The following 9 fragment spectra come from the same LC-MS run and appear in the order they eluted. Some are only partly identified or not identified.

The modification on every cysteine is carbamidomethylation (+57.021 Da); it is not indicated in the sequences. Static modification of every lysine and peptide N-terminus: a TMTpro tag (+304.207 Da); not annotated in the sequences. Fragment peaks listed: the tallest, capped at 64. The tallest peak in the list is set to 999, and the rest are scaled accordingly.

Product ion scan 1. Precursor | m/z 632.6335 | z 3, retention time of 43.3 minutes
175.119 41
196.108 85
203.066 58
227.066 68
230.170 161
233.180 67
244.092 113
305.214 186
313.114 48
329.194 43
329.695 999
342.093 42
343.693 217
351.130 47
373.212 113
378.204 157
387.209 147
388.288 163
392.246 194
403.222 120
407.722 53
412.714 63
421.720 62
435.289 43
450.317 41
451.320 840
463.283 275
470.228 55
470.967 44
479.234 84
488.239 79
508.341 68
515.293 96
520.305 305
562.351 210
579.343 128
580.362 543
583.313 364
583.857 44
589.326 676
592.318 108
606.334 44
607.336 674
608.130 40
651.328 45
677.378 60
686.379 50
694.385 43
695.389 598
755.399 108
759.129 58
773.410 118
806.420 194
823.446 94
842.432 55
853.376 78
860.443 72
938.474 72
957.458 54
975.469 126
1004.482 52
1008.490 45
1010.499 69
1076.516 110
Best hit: SAGS(+79.97)PSSDQDEK [more likely than not]; alternatively SAGSPS(+79.97)SDQDEK [less likely]
The peaks do not settle the modification site.
Fragment ions under the best match:
175.119 41 unassigned
196.108 85 unassigned
203.066 58 int(SD)
227.066 68 unassigned
230.170 161 unassigned
233.180 67 unassigned
244.092 113 int(DQ)
305.214 186 whole tag
313.114 48 unassigned
329.194 43 unassigned
329.695 999 unassigned
342.093 42 unassigned
343.693 217 unassigned
351.130 47 unassigned
373.212 113 unassigned
378.204 157 unassigned
387.209 147 unassigned
388.288 163 unassigned
392.246 194 b1
403.222 120 y4-H2O++
407.722 53 unassigned
412.714 63 unassigned
421.720 62 unassigned
435.289 43 a2
450.317 41 unassigned
451.320 840 y1
463.283 275 b2
470.228 55 unassigned
470.967 44 unassigned
479.234 84 unassigned
488.239 79 unassigned
508.341 68 unassigned
515.293 96 unassigned
520.305 305 b3
562.351 210 y2-H2O
579.343 128 unassigned
580.362 543 y2
583.313 364 unassigned
583.857 44 unassigned
589.326 676 b4-H3PO4
592.318 108 unassigned
606.334 44 unassigned
607.336 674 unassigned
608.130 40 unassigned
651.328 45 unassigned
677.378 60 y3-H2O
686.379 50 b5-H3PO4
694.385 43 unassigned
695.389 598 y3
755.399 108 unassigned
759.129 58 unassigned
773.410 118 b6-H3PO4
806.420 194 y4-NH3
823.446 94 y4
842.432 55 unassigned
853.376 78 b6-H2O
860.443 72 b7-H3PO4
938.474 72 y5
957.458 54 unassigned
975.469 126 b8-H3PO4
1004.482 52 unassigned
1008.490 45 unassigned
1010.499 69 unassigned
1076.516 110 unassigned

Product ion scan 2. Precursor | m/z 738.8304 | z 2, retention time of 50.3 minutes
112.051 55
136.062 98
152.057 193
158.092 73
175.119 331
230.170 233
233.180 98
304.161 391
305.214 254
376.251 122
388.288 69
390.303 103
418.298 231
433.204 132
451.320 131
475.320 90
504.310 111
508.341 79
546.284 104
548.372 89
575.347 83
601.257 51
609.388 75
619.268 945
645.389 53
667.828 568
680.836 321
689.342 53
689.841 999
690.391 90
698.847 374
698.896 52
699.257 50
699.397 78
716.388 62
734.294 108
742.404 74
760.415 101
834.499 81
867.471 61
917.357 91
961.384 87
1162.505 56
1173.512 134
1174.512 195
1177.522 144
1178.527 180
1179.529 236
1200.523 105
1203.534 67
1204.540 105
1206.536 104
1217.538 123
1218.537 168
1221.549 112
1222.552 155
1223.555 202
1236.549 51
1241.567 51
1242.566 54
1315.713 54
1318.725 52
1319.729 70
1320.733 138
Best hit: LGTS(+79.97)DGEEER [more likely than not]; alternatively LGT(+79.97)SDGEEER [less likely]
The peaks do not settle the modification site.
Fragment ions under the best match:
112.051 55 unassigned
136.062 98 unassigned
152.057 193 unassigned
158.092 73 y1-NH3
175.119 331 y1
230.170 233 unassigned
233.180 98 unassigned
304.161 391 y2
305.214 254 whole tag
376.251 122 unassigned
388.288 69 unassigned
390.303 103 a1
418.298 231 b1
433.204 132 y3
451.320 131 unassigned
475.320 90 b2
504.310 111 unassigned
508.341 79 unassigned
546.284 104 unassigned
548.372 89 a3
575.347 83 unassigned
601.257 51 y5-H2O
609.388 75 unassigned
619.268 945 y5
645.389 53 b4-H3PO4
667.828 568 unassigned
680.836 321 unassigned
689.342 53 unassigned
689.841 999 prec-H3PO4++
690.391 90 unassigned
698.847 374 unassigned
698.896 52 unassigned
699.257 50 unassigned
699.397 78 unassigned
716.388 62 unassigned
734.294 108 y6
742.404 74 unassigned
760.415 101 b5-H3PO4
834.499 81 unassigned
867.471 61 unassigned
917.357 91 unassigned
961.384 87 y9-H3PO4
1162.505 56 unassigned
1173.512 134 unassigned
1174.512 195 unassigned
1177.522 144 unassigned
1178.527 180 unassigned
1179.529 236 unassigned
1200.523 105 unassigned
1203.534 67 unassigned
1204.540 105 unassigned
1206.536 104 unassigned
1217.538 123 unassigned
1218.537 168 unassigned
1221.549 112 unassigned
1222.552 155 unassigned
1223.555 202 unassigned
1236.549 51 unassigned
1241.567 51 unassigned
1242.566 54 unassigned
1315.713 54 unassigned
1318.725 52 unassigned
1319.729 70 unassigned
1320.733 138 unassigned

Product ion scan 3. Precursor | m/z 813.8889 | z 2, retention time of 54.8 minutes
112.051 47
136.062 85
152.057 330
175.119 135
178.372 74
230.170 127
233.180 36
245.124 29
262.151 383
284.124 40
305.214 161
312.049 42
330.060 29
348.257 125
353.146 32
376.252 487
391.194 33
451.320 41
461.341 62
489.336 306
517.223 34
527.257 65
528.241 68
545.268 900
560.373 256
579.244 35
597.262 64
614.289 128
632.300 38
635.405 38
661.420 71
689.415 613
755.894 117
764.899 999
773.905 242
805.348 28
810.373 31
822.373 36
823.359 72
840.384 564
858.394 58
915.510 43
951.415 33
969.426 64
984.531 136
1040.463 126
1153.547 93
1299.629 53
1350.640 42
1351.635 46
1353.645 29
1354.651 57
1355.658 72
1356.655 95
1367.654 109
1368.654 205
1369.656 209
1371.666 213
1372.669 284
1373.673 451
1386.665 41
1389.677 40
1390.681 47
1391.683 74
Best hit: AIAEPES(+79.97)PGESR [almost certain]
Fragment ions:
112.051 47 unassigned
136.062 85 unassigned
152.057 330 unassigned
175.119 135 y1
178.372 74 unassigned
230.170 127 unassigned
233.180 36 unassigned
245.124 29 y2-NH3
262.151 383 y2
284.124 40 int(PGE)
305.214 161 whole tag
312.049 42 unassigned
330.060 29 unassigned
348.257 125 a1
353.146 32 unassigned
376.252 487 b1
391.194 33 y3
451.320 41 unassigned
461.341 62 a2
489.336 306 b2
517.223 34 unassigned
527.257 65 y5-H2O
528.241 68 y5-NH3
545.268 900 y5
560.373 256 b3
579.244 35 unassigned
597.262 64 unassigned
614.289 128 y6-H3PO4
632.300 38 unassigned
635.405 38 unassigned
661.420 71 a4
689.415 613 b4
755.894 117 unassigned
764.899 999 prec-H3PO4++
773.905 242 unassigned
805.348 28 unassigned
810.373 31 unassigned
822.373 36 unassigned
823.359 72 unassigned
840.384 564 y8-H3PO4
858.394 58 unassigned
915.510 43 b6
951.415 33 unassigned
969.426 64 y9-H3PO4
984.531 136 b7-H3PO4
1040.463 126 y10-H3PO4
1153.547 93 y11-H3PO4
1299.629 53 unassigned
1350.640 42 unassigned
1351.635 46 unassigned
1353.645 29 unassigned
1354.651 57 unassigned
1355.658 72 unassigned
1356.655 95 unassigned
1367.654 109 unassigned
1368.654 205 unassigned
1369.656 209 unassigned
1371.666 213 unassigned
1372.669 284 unassigned
1373.673 451 unassigned
1386.665 41 unassigned
1389.677 40 unassigned
1390.681 47 unassigned
1391.683 74 unassigned

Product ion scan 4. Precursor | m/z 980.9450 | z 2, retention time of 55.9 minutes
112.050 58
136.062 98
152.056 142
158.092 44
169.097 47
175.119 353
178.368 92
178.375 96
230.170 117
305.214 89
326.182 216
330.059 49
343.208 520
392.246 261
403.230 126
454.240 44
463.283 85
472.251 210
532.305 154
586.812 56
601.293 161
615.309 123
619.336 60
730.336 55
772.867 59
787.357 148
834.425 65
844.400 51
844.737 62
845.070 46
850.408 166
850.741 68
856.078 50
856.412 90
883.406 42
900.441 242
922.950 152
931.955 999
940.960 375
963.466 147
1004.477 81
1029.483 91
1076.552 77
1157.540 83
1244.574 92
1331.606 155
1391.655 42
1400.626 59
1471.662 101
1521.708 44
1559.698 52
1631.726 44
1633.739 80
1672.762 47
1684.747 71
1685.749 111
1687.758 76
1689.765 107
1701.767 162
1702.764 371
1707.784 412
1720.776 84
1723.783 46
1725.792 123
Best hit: SAS(+79.97)SSQELGEEEPAR [almost certain]
Fragment ions:
112.050 58 unassigned
136.062 98 unassigned
152.056 142 unassigned
158.092 44 y1-NH3
169.097 47 int(PA)
175.119 353 y1
178.368 92 unassigned
178.375 96 unassigned
230.170 117 unassigned
305.214 89 whole tag
326.182 216 y3-NH3
330.059 49 unassigned
343.208 520 y3
392.246 261 b1
403.230 126 unassigned
454.240 44 y4-H2O
463.283 85 b2
472.251 210 y4
532.305 154 b3-H3PO4
586.812 56 unassigned
601.293 161 y5
615.309 123 unassigned
619.336 60 b4-H3PO4
730.336 55 y6
772.867 59 unassigned
787.357 148 y7
834.425 65 b6-H3PO4
844.400 51 unassigned
844.737 62 unassigned
845.070 46 unassigned
850.408 166 unassigned
850.741 68 unassigned
856.078 50 unassigned
856.412 90 unassigned
883.406 42 unassigned
900.441 242 y8
922.950 152 unassigned
931.955 999 prec-H3PO4++
940.960 375 unassigned
963.466 147 b7-H3PO4
1004.477 81 unassigned
1029.483 91 y9
1076.552 77 b8-H3PO4
1157.540 83 y10
1244.574 92 y11
1331.606 155 y12
1391.655 42 b11-H3PO4
1400.626 59 y13-H3PO4
1471.662 101 y14-H3PO4
1521.708 44 unassigned
1559.698 52 unassigned
1631.726 44 unassigned
1633.739 80 unassigned
1672.762 47 unassigned
1684.747 71 unassigned
1685.749 111 unassigned
1687.758 76 unassigned
1689.765 107 unassigned
1701.767 162 unassigned
1702.764 371 unassigned
1707.784 412 unassigned
1720.776 84 unassigned
1723.783 46 unassigned
1725.792 123 unassigned

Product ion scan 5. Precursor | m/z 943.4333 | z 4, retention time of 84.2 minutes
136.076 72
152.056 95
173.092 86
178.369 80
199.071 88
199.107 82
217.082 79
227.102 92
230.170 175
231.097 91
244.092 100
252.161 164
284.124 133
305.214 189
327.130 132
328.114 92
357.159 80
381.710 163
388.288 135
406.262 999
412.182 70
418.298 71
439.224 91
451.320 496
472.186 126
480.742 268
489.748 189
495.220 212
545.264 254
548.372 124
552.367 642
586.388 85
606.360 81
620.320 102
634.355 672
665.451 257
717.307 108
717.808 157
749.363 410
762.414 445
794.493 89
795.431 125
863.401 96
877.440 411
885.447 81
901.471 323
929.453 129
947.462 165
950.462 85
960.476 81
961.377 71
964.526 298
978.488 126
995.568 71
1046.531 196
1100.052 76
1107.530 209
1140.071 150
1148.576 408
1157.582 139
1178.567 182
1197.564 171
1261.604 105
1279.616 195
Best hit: TPMQDTEATPGEQT(+79.97)PDRPQS(+79.97)GSGGSELTK [about even]; alternatively TPMQDTEATPGEQT(+79.97)PDRPQSGS(+79.97)GGSELTK [about even]
The peaks do not settle the modification site.
Fragment ions under the best match:
136.076 72 unassigned
152.056 95 unassigned
173.092 86 int(AT)
178.369 80 unassigned
199.071 88 int(DT-H2O)
199.107 82 int(TP)
217.082 79 int(DT)
227.102 92 unassigned
230.170 175 unassigned
231.097 91 int(TE)
244.092 100 int(QD)
252.161 164 unassigned
284.124 133 int(PGE)
305.214 189 whole tag
327.130 132 unassigned
328.114 92 unassigned
357.159 80 int(PMQ)
381.710 163 unassigned
388.288 135 unassigned
406.262 999 b1
412.182 70 int(PGEQ)
418.298 71 unassigned
439.224 91 unassigned
451.320 496 y1
472.186 126 int(PMQD)
480.742 268 unassigned
489.748 189 unassigned
495.220 212 unassigned
545.264 254 unassigned
548.372 124 unassigned
552.367 642 y2
586.388 85 unassigned
606.360 81 a3
620.320 102 unassigned
634.355 672 b3
665.451 257 y3
717.307 108 unassigned
717.808 157 unassigned
749.363 410 unassigned
762.414 445 b4
794.493 89 y4
795.431 125 y13-H3PO4++
863.401 96 unassigned
877.440 411 b5
885.447 81 unassigned
901.471 323 y15-H3PO4++
929.453 129 unassigned
947.462 165 unassigned
950.462 85 y15++
960.476 81 b6-H2O
961.377 71 unassigned
964.526 298 unassigned
978.488 126 b6
995.568 71 y7
1046.531 196 unassigned
1100.052 76 unassigned
1107.530 209 b7
1140.071 150 unassigned
1148.576 408 unassigned
1157.582 139 unassigned
1178.567 182 b8
1197.564 171 y20-H3PO4++
1261.604 105 b9-H2O
1279.616 195 b9

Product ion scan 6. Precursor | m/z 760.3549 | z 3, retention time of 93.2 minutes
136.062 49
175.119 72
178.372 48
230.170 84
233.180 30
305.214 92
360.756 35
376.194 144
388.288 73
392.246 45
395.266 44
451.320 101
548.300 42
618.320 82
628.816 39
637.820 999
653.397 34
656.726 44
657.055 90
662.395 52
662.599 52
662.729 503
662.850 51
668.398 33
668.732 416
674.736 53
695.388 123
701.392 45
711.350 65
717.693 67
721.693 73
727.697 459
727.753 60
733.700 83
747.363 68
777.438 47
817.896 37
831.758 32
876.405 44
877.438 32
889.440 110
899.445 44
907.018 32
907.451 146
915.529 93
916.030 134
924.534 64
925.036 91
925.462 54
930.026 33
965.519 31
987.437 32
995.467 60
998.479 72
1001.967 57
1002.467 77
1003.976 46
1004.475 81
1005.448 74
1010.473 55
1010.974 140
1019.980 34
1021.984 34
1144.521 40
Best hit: SSS(+79.97)LMDIREEELEGGSR [about even]; alternatively SS(+79.97)SLMDIREEELEGGSR [about even]
The peaks do not settle the modification site.
Fragment ions under the best match:
136.062 49 unassigned
175.119 72 y1
178.372 48 unassigned
230.170 84 unassigned
233.180 30 unassigned
305.214 92 whole tag
360.756 35 unassigned
376.194 144 y4
388.288 73 unassigned
392.246 45 b1
395.266 44 unassigned
451.320 101 unassigned
548.300 42 b3-H3PO4
618.320 82 y6
628.816 39 unassigned
637.820 999 unassigned
653.397 34 unassigned
656.726 44 unassigned
657.055 90 unassigned
662.395 52 unassigned
662.599 52 unassigned
662.729 503 unassigned
662.850 51 unassigned
668.398 33 unassigned
668.732 416 unassigned
674.736 53 unassigned
695.388 123 unassigned
701.392 45 unassigned
711.350 65 unassigned
717.693 67 unassigned
721.693 73 unassigned
727.697 459 prec-H3PO4+++
727.753 60 unassigned
733.700 83 unassigned
747.363 68 y7
777.438 47 unassigned
817.896 37 unassigned
831.758 32 unassigned
876.405 44 y8
877.438 32 unassigned
889.440 110 unassigned
899.445 44 unassigned
907.018 32 unassigned
907.451 146 b6-H3PO4
915.529 93 unassigned
916.030 134 unassigned
924.534 64 unassigned
925.036 91 unassigned
925.462 54 unassigned
930.026 33 unassigned
965.519 31 unassigned
987.437 32 unassigned
995.467 60 unassigned
998.479 72 unassigned
1001.967 57 unassigned
1002.467 77 unassigned
1003.976 46 unassigned
1004.475 81 unassigned
1005.448 74 unassigned
1010.473 55 unassigned
1010.974 140 unassigned
1019.980 34 unassigned
1021.984 34 unassigned
1144.521 40 y10-NH3

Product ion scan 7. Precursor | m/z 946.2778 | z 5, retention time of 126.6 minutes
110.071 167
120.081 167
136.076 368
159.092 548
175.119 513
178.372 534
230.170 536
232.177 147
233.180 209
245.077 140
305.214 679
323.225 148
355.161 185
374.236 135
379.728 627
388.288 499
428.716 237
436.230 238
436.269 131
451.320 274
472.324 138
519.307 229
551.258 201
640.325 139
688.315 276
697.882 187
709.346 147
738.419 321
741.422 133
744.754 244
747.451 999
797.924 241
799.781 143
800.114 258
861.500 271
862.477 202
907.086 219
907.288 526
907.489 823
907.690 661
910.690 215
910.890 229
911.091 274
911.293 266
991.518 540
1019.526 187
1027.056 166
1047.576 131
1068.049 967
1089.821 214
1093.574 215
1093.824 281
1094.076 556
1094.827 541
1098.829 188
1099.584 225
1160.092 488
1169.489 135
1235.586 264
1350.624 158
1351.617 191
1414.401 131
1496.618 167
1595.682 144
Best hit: S(+79.97)VERLPSVEEAEVSKPS(+79.97)PPASKDEDEDFQAILR [less likely]; alternatively S(+79.97)VERLPS(+79.97)VEEAEVSKPSPPASKDEDEDFQAILR [less likely]; alternatively S(+79.97)VERLPSVEEAEVS(+79.97)KPSPPASKDEDEDFQAILR [less likely]
The peaks do not settle the modification site.
Fragment ions under the best match:
110.071 167 unassigned
120.081 167 imm(F)
136.076 368 unassigned
159.092 548 unassigned
175.119 513 y1
178.372 534 unassigned
230.170 536 unassigned
232.177 147 unassigned
233.180 209 unassigned
245.077 140 unassigned
305.214 679 whole tag
323.225 148 unassigned
355.161 185 unassigned
374.236 135 unassigned
379.728 627 b4-H3PO4++
388.288 499 unassigned
428.716 237 b4++
436.230 238 unassigned
436.269 131 b5-H3PO4++
451.320 274 unassigned
472.324 138 y4
519.307 229 unassigned
551.258 201 unassigned
640.325 139 unassigned
688.315 276 unassigned
697.882 187 unassigned
709.346 147 unassigned
738.419 321 unassigned
741.422 133 unassigned
744.754 244 unassigned
747.451 999 y6
797.924 241 unassigned
799.781 143 unassigned
800.114 258 unassigned
861.500 271 unassigned
862.477 202 y7
907.086 219 unassigned
907.288 526 unassigned
907.489 823 unassigned
907.690 661 unassigned
910.690 215 unassigned
910.890 229 unassigned
911.091 274 unassigned
911.293 266 unassigned
991.518 540 y8
1019.526 187 y15++
1027.056 166 unassigned
1047.576 131 unassigned
1068.049 967 y16++
1089.821 214 unassigned
1093.574 215 unassigned
1093.824 281 unassigned
1094.076 556 unassigned
1094.827 541 unassigned
1098.829 188 unassigned
1099.584 225 unassigned
1160.092 488 unassigned
1169.489 135 unassigned
1235.586 264 y10
1350.624 158 y11
1351.617 191 y11 iso1
1414.401 131 unassigned
1496.618 167 unassigned
1595.682 144 unassigned

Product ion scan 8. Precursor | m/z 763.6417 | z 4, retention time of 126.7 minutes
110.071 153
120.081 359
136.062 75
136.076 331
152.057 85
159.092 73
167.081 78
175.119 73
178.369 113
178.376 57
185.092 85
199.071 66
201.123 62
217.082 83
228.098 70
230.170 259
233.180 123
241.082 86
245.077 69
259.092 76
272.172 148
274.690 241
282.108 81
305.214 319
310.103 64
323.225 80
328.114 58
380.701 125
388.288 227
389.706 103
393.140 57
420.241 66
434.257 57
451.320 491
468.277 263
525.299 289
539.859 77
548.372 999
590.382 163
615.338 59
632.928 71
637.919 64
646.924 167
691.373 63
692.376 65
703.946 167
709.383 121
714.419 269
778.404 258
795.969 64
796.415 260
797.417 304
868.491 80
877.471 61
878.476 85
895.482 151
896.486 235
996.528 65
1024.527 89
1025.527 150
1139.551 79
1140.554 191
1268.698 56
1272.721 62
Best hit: KIVETINS(+79.97)DS(+79.97)DSEFGIPK [about even]; alternatively KIVETINS(+79.97)DSDS(+79.97)EFGIPK [about even]; alternatively KIVETINSDS(+79.97)DS(+79.97)EFGIPK [less likely]
The peaks do not settle the modification site.
Fragment ions under the best match:
110.071 153 unassigned
120.081 359 imm(F)
136.062 75 unassigned
136.076 331 unassigned
152.057 85 unassigned
159.092 73 unassigned
167.081 78 unassigned
175.119 73 unassigned
178.369 113 unassigned
178.376 57 unassigned
185.092 85 unassigned
199.071 66 unassigned
201.123 62 unassigned
217.082 83 unassigned
228.098 70 unassigned
230.170 259 unassigned
233.180 123 unassigned
241.082 86 unassigned
245.077 69 unassigned
259.092 76 unassigned
272.172 148 unassigned
274.690 241 y2++
282.108 81 unassigned
305.214 319 whole tag
310.103 64 unassigned
323.225 80 unassigned
328.114 58 unassigned
380.701 125 unassigned
388.288 227 unassigned
389.706 103 unassigned
393.140 57 unassigned
420.241 66 unassigned
434.257 57 unassigned
451.320 491 y1
468.277 263 unassigned
525.299 289 unassigned
539.859 77 b4++
548.372 999 y2
590.382 163 b5++
615.338 59 unassigned
632.928 71 unassigned
637.919 64 b6-H2O++
646.924 167 b6++
691.373 63 unassigned
692.376 65 unassigned
703.946 167 b7++
709.383 121 unassigned
714.419 269 unassigned
778.404 258 unassigned
795.969 64 b9-H3PO4++
796.415 260 unassigned
797.417 304 unassigned
868.491 80 unassigned
877.471 61 unassigned
878.476 85 unassigned
895.482 151 unassigned
896.486 235 unassigned
996.528 65 unassigned
1024.527 89 unassigned
1025.527 150 unassigned
1139.551 79 unassigned
1140.554 191 unassigned
1268.698 56 unassigned
1272.721 62 unassigned

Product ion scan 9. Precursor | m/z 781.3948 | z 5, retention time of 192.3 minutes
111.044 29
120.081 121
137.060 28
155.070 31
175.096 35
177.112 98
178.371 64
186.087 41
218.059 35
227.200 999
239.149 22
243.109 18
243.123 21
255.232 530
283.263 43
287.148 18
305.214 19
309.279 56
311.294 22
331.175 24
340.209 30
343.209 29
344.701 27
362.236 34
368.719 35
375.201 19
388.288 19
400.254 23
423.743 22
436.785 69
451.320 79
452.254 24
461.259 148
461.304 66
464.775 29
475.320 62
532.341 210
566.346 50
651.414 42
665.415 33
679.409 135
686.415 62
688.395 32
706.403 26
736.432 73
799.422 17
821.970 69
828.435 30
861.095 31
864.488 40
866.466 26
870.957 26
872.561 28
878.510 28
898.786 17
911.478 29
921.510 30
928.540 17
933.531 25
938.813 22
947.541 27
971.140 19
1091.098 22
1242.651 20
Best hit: GIGFGQGAGCLSTDTGEHLGLQFQQS(+79.97)PKPAR [highly likely]
Fragment ions:
111.044 29 unassigned
120.081 121 imm(F)
137.060 28 unassigned
155.070 31 unassigned
175.096 35 unassigned
177.112 98 unassigned
178.371 64 unassigned
186.087 41 int(GAG)
218.059 35 unassigned
227.200 999 unassigned
239.149 22 unassigned
243.109 18 int(GQG)
243.123 21 unassigned
255.232 530 unassigned
283.263 43 unassigned
287.148 18 unassigned
305.214 19 whole tag
309.279 56 unassigned
311.294 22 unassigned
331.175 24 unassigned
340.209 30 unassigned
343.209 29 y3
344.701 27 unassigned
362.236 34 b1
368.719 35 unassigned
375.201 19 int(IGFG)
388.288 19 unassigned
400.254 23 unassigned
423.743 22 unassigned
436.785 69 y5++
451.320 79 unassigned
452.254 24 unassigned
461.259 148 unassigned
461.304 66 unassigned
464.775 29 unassigned
475.320 62 b2
532.341 210 b3
566.346 50 unassigned
651.414 42 a4
665.415 33 unassigned
679.409 135 b4
686.415 62 unassigned
688.395 32 unassigned
706.403 26 unassigned
736.432 73 b5
799.422 17 unassigned
821.970 69 y12-H3PO4++
828.435 30 unassigned
861.095 31 y20+++
864.488 40 b6
866.466 26 unassigned
870.957 26 y12++
872.561 28 y5
878.510 28 y13-H3PO4++
898.786 17 y21+++
911.478 29 unassigned
921.510 30 b7
928.540 17 unassigned
933.531 25 unassigned
938.813 22 unassigned
947.541 27 unassigned
971.140 19 y23+++
1091.098 22 unassigned
1242.651 20 unassigned

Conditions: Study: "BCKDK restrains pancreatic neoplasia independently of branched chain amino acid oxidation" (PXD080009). The sample material stems from Mus musculus. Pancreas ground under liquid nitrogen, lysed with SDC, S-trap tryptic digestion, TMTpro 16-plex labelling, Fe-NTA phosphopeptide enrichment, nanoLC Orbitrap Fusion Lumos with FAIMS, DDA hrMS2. Conditions of this sample: material: pancreas tissue; extract: phosphopeptide enrichment (Fe-NTA). The enzyme used for digestion was trypsin. The instrument in this experiment was Orbitrap Fusion Lumos; ions were fragmented by HCD.